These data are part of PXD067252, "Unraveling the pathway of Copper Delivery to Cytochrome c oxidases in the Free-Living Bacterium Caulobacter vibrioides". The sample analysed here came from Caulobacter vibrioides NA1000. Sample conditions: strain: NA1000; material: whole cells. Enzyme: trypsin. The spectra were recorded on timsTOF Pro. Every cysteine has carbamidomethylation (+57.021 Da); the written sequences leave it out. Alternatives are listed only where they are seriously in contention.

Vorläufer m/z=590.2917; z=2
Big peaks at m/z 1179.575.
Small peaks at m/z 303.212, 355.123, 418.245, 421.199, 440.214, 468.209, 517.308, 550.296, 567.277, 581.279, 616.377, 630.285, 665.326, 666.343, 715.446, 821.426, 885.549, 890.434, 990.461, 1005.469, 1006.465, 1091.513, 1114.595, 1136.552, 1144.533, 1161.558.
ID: ATADRDIFDR [0.90]
Calculated monoisotopic mass: 1178.5680 Da
Mass error: +0.7 ppm
Share of listed intensity explained: 76%
Bond coverage: 5 of 9
Protein's organism: Caulobacter vibrioides
Termini: one end was not made by the enzyme
Interpreted peaks:
550.296	y4
581.279	parent-H2O^2
630.285	b6
665.326	y5
821.426	y6
890.434	b8
990.461	y8-NH3
1005.469	b9
1006.465	b9 iso1
1091.513	y9-NH3
1179.575	parent